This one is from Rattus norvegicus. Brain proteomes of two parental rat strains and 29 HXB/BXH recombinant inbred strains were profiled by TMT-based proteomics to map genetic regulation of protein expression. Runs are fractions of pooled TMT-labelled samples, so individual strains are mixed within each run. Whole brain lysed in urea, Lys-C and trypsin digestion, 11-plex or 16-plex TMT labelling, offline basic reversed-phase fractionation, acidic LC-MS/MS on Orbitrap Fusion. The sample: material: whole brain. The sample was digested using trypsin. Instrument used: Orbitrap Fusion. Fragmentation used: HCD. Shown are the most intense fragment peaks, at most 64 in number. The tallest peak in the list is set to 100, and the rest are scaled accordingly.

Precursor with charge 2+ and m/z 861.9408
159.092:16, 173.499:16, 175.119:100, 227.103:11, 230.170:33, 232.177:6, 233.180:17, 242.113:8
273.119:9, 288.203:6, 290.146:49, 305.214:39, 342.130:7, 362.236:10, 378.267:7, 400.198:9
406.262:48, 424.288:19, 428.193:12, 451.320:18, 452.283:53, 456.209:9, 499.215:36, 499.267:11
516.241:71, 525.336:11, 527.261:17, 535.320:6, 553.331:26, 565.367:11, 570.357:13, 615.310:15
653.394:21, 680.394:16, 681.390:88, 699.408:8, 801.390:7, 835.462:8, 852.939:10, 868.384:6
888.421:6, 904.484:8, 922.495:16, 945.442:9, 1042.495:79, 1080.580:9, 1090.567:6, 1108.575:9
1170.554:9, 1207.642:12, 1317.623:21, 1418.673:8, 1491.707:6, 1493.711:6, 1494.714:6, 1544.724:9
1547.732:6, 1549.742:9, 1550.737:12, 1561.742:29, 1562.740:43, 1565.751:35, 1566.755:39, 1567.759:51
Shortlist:
- [+304.2071]-TFQPGSWVPEDR | 0.99
Monoisotopic mass: 1721.8698 Da
Mass error: -1.6 ppm
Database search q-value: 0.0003
Taxon: Rattus norvegicus
Stretches of unproven order: P9-E10
Identified fragments:
m/z 159.092: imm(W)
m/z 175.119: y1
m/z 227.103: int. PE
m/z 242.113: int. PGS
m/z 273.119: y2-17
m/z 290.146: y2
m/z 305.214: cleaved tag
m/z 342.130: int. PED
m/z 378.267: a1
m/z 406.262: b1
m/z 428.193: int. PGSW
m/z 499.215: y4-17
m/z 516.241: y4
m/z 525.336: a2
m/z 527.261: int. PGSWV
m/z 535.320: b2-18
m/z 553.331: b2
m/z 615.310: y5
m/z 653.394: a3
m/z 681.390: b3
m/z 801.390: y6
m/z 835.462: b5
m/z 852.939: parent-18^2+
m/z 888.421: y7
m/z 904.484: b6-18
m/z 922.495: b6
m/z 945.442: y8
m/z 1042.495: y9
m/z 1080.580: a7
m/z 1090.567: b7-18
m/z 1108.575: b7
m/z 1170.554: y10
m/z 1207.642: b8
m/z 1317.623: y11